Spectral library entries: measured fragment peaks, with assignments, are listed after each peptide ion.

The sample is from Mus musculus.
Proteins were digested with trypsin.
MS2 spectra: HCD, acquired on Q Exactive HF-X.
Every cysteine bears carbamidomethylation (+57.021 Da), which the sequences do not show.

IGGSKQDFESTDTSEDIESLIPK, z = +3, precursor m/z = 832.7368
* Mz = 110.072; I = 0.172
* Mz = 120.081; I = 0.205; ann = immonium F
* Mz = 129.102; I = 0.307; ann = y1-18
* Mz = 136.076; I = 0.237
* Mz = 143.118; I = 0.190; ann = a2
* Mz = 147.113; I = 0.175; ann = y1
* Mz = 157.097; I = 0.114
* Mz = 171.113; I = 0.176; ann = b2
* Mz = 185.165; I = 0.166
* Mz = 217.081; I = 0.108; ann = internal-ES
* Mz = 226.155; I = 0.141; ann = y2-18
* Mz = 228.135; I = 0.520; ann = b3
* Mz = 244.166; I = 1.000; ann = y2
* Mz = 283.143; I = 0.109
* Mz = 303.928; I = 0.126
* Mz = 313.224; I = 0.327
* Mz = 327.203; I = 0.215
* Mz = 341.218; I = 0.182
* Mz = 350.135; I = 0.126
* Mz = 357.249; I = 0.149; ann = y3
* Mz = 412.293; I = 0.127
* Mz = 440.287; I = 0.163
* Mz = 506.222; I = 0.095
* Mz = 557.369; I = 0.093; ann = y5
* Mz = 605.292; I = 0.092
* Mz = 640.257; I = 0.093
* Mz = 664.368; I = 0.087
* Mz = 686.401; I = 0.128; ann = y6
* Mz = 849.359; I = 0.125; ann = b16^2+
* Mz = 903.417; I = 0.136
* Mz = 903.659; I = 0.098
* Mz = 914.524; I = 0.158; ann = y8
* Mz = 962.457; I = 0.198; ann = b9
* Mz = 992.600; I = 0.109
* Mz = 1011.506; I = 0.095
* Mz = 1043.568; I = 0.144; ann = y9
* Mz = 1049.486; I = 0.089; ann = b10
* Mz = 1059.586; I = 0.569
* Mz = 1130.593; I = 0.165; ann = y10
* Mz = 1150.539; I = 0.102; ann = b11
Posterior probability: 99%

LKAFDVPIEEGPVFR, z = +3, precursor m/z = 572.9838
* Mz = 102.056; I = 0.356; ann = immonium E
* Mz = 104.053; I = 0.182
* Mz = 120.081; I = 0.361; ann = immonium F
* Mz = 129.102; I = 0.672
* Mz = 147.113; I = 0.134
* Mz = 175.119; I = 0.180; ann = y1
* Mz = 183.150; I = 0.354; ann = internal-PI-28
* Mz = 197.129; I = 0.158; ann = internal-VP
* Mz = 211.144; I = 0.179; ann = internal-PI
* Mz = 217.134; I = 0.138
* Mz = 245.129; I = 0.103
* Mz = 259.658; I = 0.220; ann = y4^2+
* Mz = 261.091; I = 0.108
* Mz = 288.169; I = 0.110
* Mz = 322.187; I = 0.297; ann = y2
* Mz = 334.140; I = 0.170; ann = internal-AFD
* Mz = 340.188; I = 0.183; ann = internal-PIE
* Mz = 372.226; I = 0.159
* Mz = 386.224; I = 0.241; ann = b7^2+
* Mz = 421.256; I = 0.140; ann = y3
* Mz = 433.209; I = 0.116; ann = internal-AFDV
* Mz = 518.309; I = 0.497; ann = y4
* Mz = 522.280; I = 0.210; ann = y9^2+
* Mz = 558.298; I = 0.111; ann = b5-17
* Mz = 561.302; I = 0.109
* Mz = 566.625; I = 0.186
* Mz = 575.330; I = 1.000
* Mz = 577.322; I = 0.102
* Mz = 589.300; I = 0.107
* Mz = 672.366; I = 0.230
* Mz = 674.388; I = 0.807; ann = b6
* Mz = 704.373; I = 0.674; ann = y6
* Mz = 708.381; I = 0.100
* Mz = 737.869; I = 0.104
* Mz = 815.405; I = 0.184; ann = y7-18
* Mz = 833.415; I = 0.857; ann = y7
* Mz = 839.414; I = 0.125
* Mz = 840.418; I = 0.157
* Mz = 884.527; I = 0.188; ann = b8
* Mz = 946.500; I = 0.197; ann = y8
Posterior probability: 98%

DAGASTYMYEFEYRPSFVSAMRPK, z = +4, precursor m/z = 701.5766
* Mz = 101.071; I = 0.161; ann = internal-AG-28
* Mz = 104.053; I = 0.124; ann = immonium M
* Mz = 120.081; I = 0.472; ann = immonium F
* Mz = 129.066; I = 0.100; ann = internal-AG
* Mz = 129.102; I = 0.159; ann = y1-18
* Mz = 136.076; I = 0.709; ann = immonium Y
* Mz = 141.066; I = 0.106
* Mz = 159.077; I = 0.904; ann = a2
* Mz = 171.076; I = 0.097
* Mz = 187.071; I = 0.599; ann = b2
* Mz = 233.165; I = 0.450
* Mz = 237.123; I = 0.201; ann = internal-TY-28
* Mz = 244.093; I = 1.000; ann = b3
* Mz = 261.159; I = 0.127
* Mz = 265.118; I = 0.209; ann = internal-TY
* Mz = 267.116; I = 0.268; ann = internal-YM-28
* Mz = 295.111; I = 0.164; ann = internal-YM
* Mz = 303.918; I = 0.102
* Mz = 315.130; I = 0.280; ann = b4
* Mz = 334.140; I = 0.237; ann = internal-STY-18
* Mz = 352.151; I = 0.154; ann = internal-STY
* Mz = 602.349; I = 0.101; ann = y5
* Mz = 638.356; I = 0.116; ann = y11^2+
* Mz = 689.377; I = 0.308; ann = y6
* Mz = 719.885; I = 0.324; ann = y12^2+
* Mz = 784.410; I = 0.228; ann = y13^2+
* Mz = 813.402; I = 0.182
* Mz = 814.950; I = 0.245
* Mz = 821.399; I = 0.119
* Mz = 843.400; I = 0.103
* Mz = 857.940; I = 0.678; ann = y14^2+
* Mz = 893.423; I = 0.121
* Mz = 913.465; I = 0.120; ann = y15-18^2+
* Mz = 922.463; I = 0.615; ann = y15^2+
* Mz = 978.471; I = 0.244
* Mz = 1003.994; I = 0.924; ann = y16^2+
* Mz = 1052.005; I = 0.252
* Mz = 1069.518; I = 0.596; ann = y17^2+
* Mz = 1119.608; I = 0.100; ann = y10
* Mz = 1151.052; I = 0.266; ann = y18^2+
Posterior probability: 99%